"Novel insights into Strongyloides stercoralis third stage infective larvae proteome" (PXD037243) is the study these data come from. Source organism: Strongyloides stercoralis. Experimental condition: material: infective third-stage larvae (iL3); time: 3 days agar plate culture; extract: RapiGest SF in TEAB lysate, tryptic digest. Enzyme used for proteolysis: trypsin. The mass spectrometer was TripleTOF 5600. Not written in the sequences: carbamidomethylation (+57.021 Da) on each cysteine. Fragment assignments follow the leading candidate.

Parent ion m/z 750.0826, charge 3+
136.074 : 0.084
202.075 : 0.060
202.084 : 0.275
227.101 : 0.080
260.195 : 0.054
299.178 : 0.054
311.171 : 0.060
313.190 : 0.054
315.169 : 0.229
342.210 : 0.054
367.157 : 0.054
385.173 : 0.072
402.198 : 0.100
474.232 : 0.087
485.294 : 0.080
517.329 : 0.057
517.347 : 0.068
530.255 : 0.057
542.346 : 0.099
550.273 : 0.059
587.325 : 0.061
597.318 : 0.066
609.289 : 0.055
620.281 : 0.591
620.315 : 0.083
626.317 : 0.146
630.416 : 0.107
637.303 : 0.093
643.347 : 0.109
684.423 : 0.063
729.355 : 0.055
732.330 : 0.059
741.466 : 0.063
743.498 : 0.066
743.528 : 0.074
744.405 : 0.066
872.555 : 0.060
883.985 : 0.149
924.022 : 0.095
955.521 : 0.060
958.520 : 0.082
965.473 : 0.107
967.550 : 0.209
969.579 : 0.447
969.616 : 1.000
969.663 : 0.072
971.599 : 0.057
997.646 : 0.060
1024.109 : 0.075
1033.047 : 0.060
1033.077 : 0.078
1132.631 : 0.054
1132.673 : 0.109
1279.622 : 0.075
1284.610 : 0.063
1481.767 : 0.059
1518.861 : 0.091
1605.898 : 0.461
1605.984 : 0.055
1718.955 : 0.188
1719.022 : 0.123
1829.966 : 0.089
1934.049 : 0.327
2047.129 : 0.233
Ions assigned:
mz,ion
136.074,Imm-Y
202.084,b2
227.101,internal PE
260.195,y2
315.169,b3
385.173,b4-NH3
402.198,b4
485.294,y9++
517.329,y5
530.255,b5
550.273,b11-NH3++
626.317,b6-NH3
630.416,y6
643.347,b6
743.498,y7
744.405,p-NH3+++
872.555,y8
924.022,y17++
958.520,y18-H2O++
967.550,y18++
969.616,y9
1132.673,y10
1279.622,b12
1518.861,y14
1605.898,y15
1718.955,y16
1829.966,y17-NH3
1934.049,y18
2047.129,y19
Sequence: SNLSQISGSNKYPEILSGLIK, 0.99
Elemental formula: C99H166N26O33; Calculated monoisotopic mass: 2247.2111 Da; Bond coverage: 13 of 20; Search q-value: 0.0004; Measured neutral mass: 2247.226 Da; Residues whose order the peaks leave open: S1-N2, G8-K11, S17-L19, I20-K21